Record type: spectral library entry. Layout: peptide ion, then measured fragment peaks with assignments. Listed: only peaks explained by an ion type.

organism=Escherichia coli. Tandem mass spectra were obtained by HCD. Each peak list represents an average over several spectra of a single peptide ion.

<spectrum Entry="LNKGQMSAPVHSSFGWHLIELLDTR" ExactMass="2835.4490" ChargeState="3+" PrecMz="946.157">
<ms2>
<p mz="197.130" intensity="49" ann="int(PV)"/>
<p mz="200.141" intensity="40" ann="a(2)"/>
<p mz="228.136" intensity="95" ann="b(2)"/>
<p mz="243.146" intensity="54" ann="int(NK)"/>
<p mz="260.108" intensity="106" ann="int(QM)"/>
<p mz="276.169" intensity="999" ann="y(2)"/>
<p mz="339.205" intensity="51" ann="b(3)-NH3"/>
<p mz="391.198" intensity="47" ann="y(3)"/>
<p mz="413.253" intensity="68" ann="b(4)"/>
<p mz="541.313" intensity="71" ann="b(5)"/>
<p mz="555.323" intensity="74" ann="y(9) 2+"/>
<p mz="617.365" intensity="84" ann="y(5)"/>
<p mz="672.352" intensity="72" ann="b(6)"/>
<p mz="746.409" intensity="133" ann="y(6)"/>
<p mz="830.423" intensity="91" ann="b(8)"/>
<p mz="837.442" intensity="70" ann="y(14) 2+"/>
<p mz="859.497" intensity="218" ann="y(7)"/>
<p mz="870.457" intensity="185" ann="y(23) 3+"/>
<p mz="897.464" intensity="58" ann="y(15)-NH3 2+"/>
<p mz="905.970" intensity="110" ann="y(15) 2+"/>
<p mz="908.467" intensity="63" ann="y(24) 3+"/>
<p mz="932.958" intensity="91" ann="b(17) 2+"/>
<p mz="940.490" intensity="137" ann="parent-NH3 3+"/>
<p mz="972.582" intensity="221" ann="y(8)"/>
<p mz="989.499" intensity="93" ann="b(18) 2+"/>
<p mz="1004.033" intensity="255" ann="y(17) 2+"/>
<p mz="1026.545" intensity="69" ann="b(10)"/>
<p mz="1039.551" intensity="106" ann="y(18) 2+"/>
<p mz="1083.066" intensity="150" ann="y(19) 2+"/>
<p mz="1109.639" intensity="189" ann="y(9)"/>
<p mz="1148.594" intensity="165" ann="y(20) 2+"/>
<p mz="1212.610" intensity="75" ann="y(21) 2+"/>
<p mz="1232.621" intensity="61" ann="b(12)-H2O"/>
<p mz="1241.135" intensity="255" ann="y(22) 2+"/>
<p mz="1281.165" intensity="162" ann="b(23) 2+"/>
<p mz="1352.740" intensity="119" ann="y(11)"/>
<p mz="1586.837" intensity="69" ann="y(13)"/>
<p mz="1673.872" intensity="89" ann="y(14)"/>
</ms2>
</spectrum>
Match probability: 99%